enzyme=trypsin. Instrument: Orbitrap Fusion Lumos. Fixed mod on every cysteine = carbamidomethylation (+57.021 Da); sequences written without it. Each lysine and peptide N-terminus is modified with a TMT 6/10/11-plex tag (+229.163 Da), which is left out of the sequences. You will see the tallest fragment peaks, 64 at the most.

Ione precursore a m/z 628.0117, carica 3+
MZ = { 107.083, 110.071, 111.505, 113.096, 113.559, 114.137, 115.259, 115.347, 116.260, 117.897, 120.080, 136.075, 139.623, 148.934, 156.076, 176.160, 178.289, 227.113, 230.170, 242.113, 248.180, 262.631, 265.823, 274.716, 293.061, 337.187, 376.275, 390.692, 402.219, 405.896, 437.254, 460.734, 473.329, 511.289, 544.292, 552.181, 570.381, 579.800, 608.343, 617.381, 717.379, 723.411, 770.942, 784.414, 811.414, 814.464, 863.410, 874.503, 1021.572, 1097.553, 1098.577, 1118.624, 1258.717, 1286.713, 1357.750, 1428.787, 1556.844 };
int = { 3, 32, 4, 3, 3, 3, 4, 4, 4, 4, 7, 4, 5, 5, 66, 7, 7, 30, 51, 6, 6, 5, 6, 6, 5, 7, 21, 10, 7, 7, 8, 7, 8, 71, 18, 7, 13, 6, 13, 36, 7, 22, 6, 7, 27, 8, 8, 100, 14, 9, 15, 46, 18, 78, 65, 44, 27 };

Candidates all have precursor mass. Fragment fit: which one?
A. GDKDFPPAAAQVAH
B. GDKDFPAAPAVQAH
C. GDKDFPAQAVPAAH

The answer is GDKDFPPAAAQVAH, option A. b and y ion matches: 12 for A, 9 for B and 7 for C.

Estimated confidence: 99%
Peak annotations: 156.08 (y1); 227.11 (y2); 402.22 (b2); 874.50 (b4); 1021.57 (b5); 511.29 (b5^2+); 1118.62 (b6); 608.34 (b7^2+); 1286.71 (b8); 1357.75 (b9); 1428.79 (b10); 1556.84 (b11); 1258.72 (a8); 337.19 (internal-PPAA); 110.07 (H immonium); 120.08 (F immonium); 230.17 (cleaved tag)